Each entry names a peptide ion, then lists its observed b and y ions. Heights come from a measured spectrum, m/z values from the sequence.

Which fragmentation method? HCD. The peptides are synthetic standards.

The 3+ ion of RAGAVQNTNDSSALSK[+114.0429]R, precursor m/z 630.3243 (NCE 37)
- 175.119 : 21 [y(1)]
- 228.140 : 4 [b(5)++]
- 285.167 : 3 [b(3)]
- 292.169 : 6 [b(6)++]
- 309.190 : 2 [y(4)++]
- 349.191 : 3 [b(7)++]
- 356.204 : 42 [b(4)]
- 388.225 : 1 [y(6)++]
- 399.714 : 8 [b(8)++]
- 417.257 : 11 [y(2)]
- 455.272 : 100 [b(5)]
- 504.289 : 63 [y(3)]
- 514.249 : 6 [b(10)++]
- 583.331 : 90 [b(6)]
- 617.373 : 62 [y(4)]
- 688.410 : 56 [y(5)]
- 697.374 : 49 [b(7)]
- 775.442 : 56 [y(6)]
- 798.422 : 15 [b(8)]
- 862.474 : 54 [y(7)]
- 912.465 : 6 [b(9)]
- 977.501 : 32 [y(8)]
- 1027.492 : 12 [b(10)]
- 1091.544 : 22 [y(9)]
- 1114.524 : 1 [b(11)]
- 1192.592 : 5 [y(10)]
- 1272.593 : 3 [b(13)]
- 1306.635 : 4 [y(11)]

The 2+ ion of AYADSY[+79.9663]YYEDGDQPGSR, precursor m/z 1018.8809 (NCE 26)
- 175.119 : 3 [y(1)]
- 235.108 : 26 [b(2)]
- 306.145 : 7 [b(3)]
- 416.225 : 100 [y(4)]
- 421.172 : 14 [b(4)]
- 508.204 : 4 [b(5)]
- 544.284 : 28 [y(5)]
- 659.311 : 6 [y(6)]
- 716.332 : 30 [y(7)]
- 751.233 : 17 [b(6)]
- 808.799 : 4 [y(13)++]
- 831.359 : 47 [y(8)]
- 901.831 : 18 [y(15)++]
- 914.297 : 20 [b(7)]
- 960.402 : 58 [y(9)]
- 1077.360 : 6 [b(8)]
- 1123.465 : 59 [y(10)]
- 1206.403 : 5 [b(9)]
- 1286.528 : 52 [y(11)]
- 1321.430 : 5 [b(10)]
- 1529.558 : 11 [y(12)]
- 1616.590 : 17 [y(13)]
- 1621.537 : 5 [b(13)]
- 1731.617 : 6 [y(14)]

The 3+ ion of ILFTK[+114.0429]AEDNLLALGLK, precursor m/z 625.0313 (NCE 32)
- 147.113 : 17 [y(1)]
- 227.175 : 90 [b(2)]
- 260.197 : 10 [y(2)]
- 317.218 : 52 [y(3)]
- 374.244 : 5 [b(3)]
- 430.302 : 42 [y(4)]
- 459.258 : 2 [b(7)++]
- 475.292 : 4 [b(4)]
- 501.340 : 80 [y(5)]
- 614.424 : 100 [y(6)]
- 630.335 : 2 [b(10)++]
- 699.901 : 63 [y(12)++]
- 717.429 : 3 [b(5)]
- 727.508 : 25 [y(7)]
- 750.425 : 46 [y(13)++]
- 823.959 : 60 [y(14)++]
- 841.551 : 22 [y(8)]
- 880.501 : 11 [y(15)++]
- 917.509 : 4 [b(7)]
- 956.578 : 43 [y(9)]
- 1032.536 : 5 [b(8)]
- 1085.620 : 56 [y(10)]
- 1146.579 : 9 [b(9)]
- 1156.657 : 92 [y(11)]
- 1259.663 : 3 [b(10)]
- 1398.795 : 8 [y(12)]

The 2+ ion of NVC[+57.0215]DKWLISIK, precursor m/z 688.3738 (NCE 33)
- 147.113 : 92 [y(1)]
- 214.119 : 58 [b(2)]
- 260.197 : 36 [y(2)]
- 347.229 : 95 [y(3)]
- 374.149 : 23 [b(3)]
- 444.289 : 3 [y(7)++]
- 458.721 : 3 [b(7)++]
- 460.313 : 36 [y(4)]
- 489.176 : 10 [b(4)]
- 501.803 : 4 [y(8)++]
- 558.779 : 5 [b(9)++]
- 573.397 : 29 [y(5)]
- 581.818 : 100 [y(9)++]
- 615.321 : 1 [b(10)++]
- 617.271 : 8 [b(5)]
- 631.352 : 44 [y(10)++]
- 759.476 : 41 [y(6)]
- 803.350 : 19 [b(6)]
- 887.571 : 28 [y(7)]
- 916.435 : 31 [b(7)]
- 1002.598 : 36 [y(8)]
- 1029.519 : 16 [b(8)]
- 1116.551 : 13 [b(9)]
- 1162.629 : 94 [y(9)]
- 1229.635 : 2 [b(10)]
- 1261.697 : 2 [y(10)]

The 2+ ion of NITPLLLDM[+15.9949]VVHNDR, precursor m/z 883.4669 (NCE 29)
- 175.119 : 15 [y(1)]
- 228.134 : 70 [b(2)]
- 290.146 : 4 [y(2)]
- 329.182 : 40 [b(3)]
- 404.189 : 16 [y(3)]
- 539.319 : 7 [b(5)]
- 541.248 : 39 [y(4)]
- 557.769 : 2 [y(9)++]
- 614.311 : 11 [y(10)++]
- 640.316 : 16 [y(5)]
- 652.403 : 7 [b(6)]
- 670.853 : 4 [y(11)++]
- 719.380 : 100 [y(12)++]
- 738.898 : 3 [b(13)++]
- 739.385 : 7 [y(6)]
- 765.487 : 5 [b(7)]
- 769.903 : 43 [y(13)++]
- 886.420 : 16 [y(7)]
- 1001.447 : 28 [y(8)]
- 1114.531 : 33 [y(9)]
- 1227.615 : 17 [y(10)]
- 1340.699 : 7 [y(11)]
- 1437.752 : 53 [y(12)]
- 1476.788 : 2 [b(13)]
- 1538.800 : 10 [y(13)]

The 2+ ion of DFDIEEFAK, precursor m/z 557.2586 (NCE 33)
- 147.113 : 63 [y(1)]
- 218.150 : 18 [y(2)]
- 263.103 : 46 [b(2)]
- 365.218 : 27 [y(3)]
- 378.130 : 40 [b(3)]
- 494.261 : 19 [y(4)]
- 623.304 : 52 [y(5)]
- 736.388 : 39 [y(6)]
- 851.415 : 100 [y(7)]